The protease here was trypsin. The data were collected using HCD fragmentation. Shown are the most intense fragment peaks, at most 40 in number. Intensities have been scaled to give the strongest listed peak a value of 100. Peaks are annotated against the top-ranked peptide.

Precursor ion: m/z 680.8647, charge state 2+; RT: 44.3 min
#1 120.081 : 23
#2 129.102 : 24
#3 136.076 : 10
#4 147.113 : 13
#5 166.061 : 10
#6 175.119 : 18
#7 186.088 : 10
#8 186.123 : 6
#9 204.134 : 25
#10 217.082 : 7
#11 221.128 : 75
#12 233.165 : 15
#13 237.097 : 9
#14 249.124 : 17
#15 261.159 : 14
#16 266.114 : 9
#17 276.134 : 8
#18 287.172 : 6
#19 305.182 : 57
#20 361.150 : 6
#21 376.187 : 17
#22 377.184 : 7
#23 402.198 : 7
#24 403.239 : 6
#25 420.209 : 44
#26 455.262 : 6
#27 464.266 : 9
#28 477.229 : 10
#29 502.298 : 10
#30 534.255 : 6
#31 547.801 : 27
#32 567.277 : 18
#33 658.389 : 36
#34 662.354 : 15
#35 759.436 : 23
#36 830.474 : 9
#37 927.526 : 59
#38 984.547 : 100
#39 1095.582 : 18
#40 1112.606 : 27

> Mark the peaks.
ion	m/z
y1+	175.12
y4+	502.30
y6+	658.39
y7+	759.44
y8+	830.47
y9+	927.53
y9++	464.27
y10+	984.55
y11+	1112.61
b2+	249.12
b3+	377.18
y9-H2O++	455.26
y11-NH3+	1095.58
y11-H2O++	547.80
a2+	221.13
QG internal	186.09
FQ internal	276.13
immonium F	120.08

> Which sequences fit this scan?
#1 TFQGPATGVVVER - 99%

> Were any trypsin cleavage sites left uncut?
It has none.

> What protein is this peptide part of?
Ribulose bisphosphate carboxylase large chain (rbcL, A0A6B7IIP2, Scytosiphon promiscuus), residues 151 to 163.